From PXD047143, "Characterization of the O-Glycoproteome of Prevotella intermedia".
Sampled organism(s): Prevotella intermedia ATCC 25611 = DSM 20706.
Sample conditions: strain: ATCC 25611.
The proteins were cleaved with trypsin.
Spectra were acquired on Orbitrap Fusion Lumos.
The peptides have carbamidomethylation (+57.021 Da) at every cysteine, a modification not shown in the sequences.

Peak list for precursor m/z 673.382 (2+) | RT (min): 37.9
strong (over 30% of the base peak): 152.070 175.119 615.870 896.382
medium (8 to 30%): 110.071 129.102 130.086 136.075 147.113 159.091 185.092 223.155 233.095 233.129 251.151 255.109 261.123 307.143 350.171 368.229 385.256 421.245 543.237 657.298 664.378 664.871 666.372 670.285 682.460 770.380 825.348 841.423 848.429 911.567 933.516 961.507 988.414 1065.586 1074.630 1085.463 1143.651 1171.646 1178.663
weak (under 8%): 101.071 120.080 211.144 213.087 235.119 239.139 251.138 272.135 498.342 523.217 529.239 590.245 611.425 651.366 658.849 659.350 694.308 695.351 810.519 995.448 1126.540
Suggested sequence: DRYTQAILPLR
Match probability: 0.99
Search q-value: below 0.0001; Protein match: DNA gyrase subunit B (gyrB, A0A1P8JI35); Position in protein: 450-460; Organism: Prevotella intermedia
Interpreted peaks: 615.870 -> y(10)(2+); 175.119 -> y(1); 961.507 -> b(8); 664.871 -> prec-NH3(2+); 1171.646 -> b(10); 1074.630 -> y(9); 368.229 -> y(3)-NH3; 385.256 -> y(3); 255.109 -> b(2)-NH3; 664.378 -> prec-H2O(2+); 682.460 -> y(6); 933.516 -> a(8); 136.075 -> Y immonium; 911.567 -> y(8); 1143.651 -> a(10); 848.429 -> b(7); 810.519 -> y(7); 272.135 -> b(2); 498.342 -> y(4); 611.425 -> y(5); 101.071 -> Q immonium
Probably mixed in: HIYDQLALGDVKPHWVK, 3+, precursor 673.70. Ions: 147.113 -> y(1); 251.151 -> b(2); 529.239 -> b(4); 657.298 -> b(5); 666.372 -> y(5); 770.380 -> b(6); 841.423 -> b(7); 1065.586 -> y(9); 1178.663 -> y(10)